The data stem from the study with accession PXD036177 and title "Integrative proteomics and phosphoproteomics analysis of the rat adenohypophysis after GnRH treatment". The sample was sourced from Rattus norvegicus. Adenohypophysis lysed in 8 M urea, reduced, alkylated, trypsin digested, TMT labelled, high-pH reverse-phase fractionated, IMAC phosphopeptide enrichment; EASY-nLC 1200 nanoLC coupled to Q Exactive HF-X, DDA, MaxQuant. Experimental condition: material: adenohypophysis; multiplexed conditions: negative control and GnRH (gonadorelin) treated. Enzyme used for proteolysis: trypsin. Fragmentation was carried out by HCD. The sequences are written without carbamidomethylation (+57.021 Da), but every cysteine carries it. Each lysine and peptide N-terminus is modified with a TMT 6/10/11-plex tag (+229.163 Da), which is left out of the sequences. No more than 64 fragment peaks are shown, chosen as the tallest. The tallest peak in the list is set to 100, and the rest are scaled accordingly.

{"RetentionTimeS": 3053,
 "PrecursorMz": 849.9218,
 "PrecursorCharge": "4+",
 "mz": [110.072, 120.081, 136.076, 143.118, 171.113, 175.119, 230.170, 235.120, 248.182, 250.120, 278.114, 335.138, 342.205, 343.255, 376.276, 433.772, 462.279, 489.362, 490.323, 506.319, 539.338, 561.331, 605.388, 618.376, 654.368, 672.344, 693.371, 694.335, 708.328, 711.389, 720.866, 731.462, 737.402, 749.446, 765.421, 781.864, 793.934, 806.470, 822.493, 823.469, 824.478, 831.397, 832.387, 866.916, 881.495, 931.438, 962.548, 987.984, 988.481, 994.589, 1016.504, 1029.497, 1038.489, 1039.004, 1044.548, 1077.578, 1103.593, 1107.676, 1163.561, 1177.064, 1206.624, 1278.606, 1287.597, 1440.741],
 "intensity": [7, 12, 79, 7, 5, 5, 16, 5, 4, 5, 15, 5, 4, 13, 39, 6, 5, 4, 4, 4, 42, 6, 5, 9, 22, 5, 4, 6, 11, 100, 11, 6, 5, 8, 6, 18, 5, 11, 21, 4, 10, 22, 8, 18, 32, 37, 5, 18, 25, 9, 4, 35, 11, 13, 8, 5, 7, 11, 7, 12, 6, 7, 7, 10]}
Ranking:
* TMVGFGPEDDHFVAELTYNYGIGDYK (0.99)
Calculated mass: 3395.6426 Da; Precursor error: +4.6 ppm; Explained intensity: 74%; Bonds covered: 18 of 25; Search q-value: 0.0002; Residues whose order the peaks leave open: T1-V3, G4-F5, G6-D9, Y18-N19
Fragment annotation: 110.072: immonium H | 120.081: immonium F | 136.076: immonium Y | 143.118: VA-CO internal | 171.113: VA internal | 230.170: cleaved tag | 250.120: YN-CO internal | 278.114: YN internal | 335.138: NYG internal | 376.276: y1+ | 539.338: y2+ | 561.331: b3+ | 654.368: y3+ | 693.371: y4-H2O+ | 708.328: b11++ | 711.389: y4+ | 765.421: b5+ | 781.864: b12++ | 806.470: y5-H2O+ | 824.478: y5+ | 831.397: b13++ | 866.916: b14++ | 881.495: y6+ | 931.438: b15++ | 987.984: b16++ | 988.481: b16++ iso1 | 1029.497: b17-H2O++ | 1038.489: b17++ | 1044.548: y7+ | 1163.561: b9+ | 1177.064: b19++ | 1278.606: b10+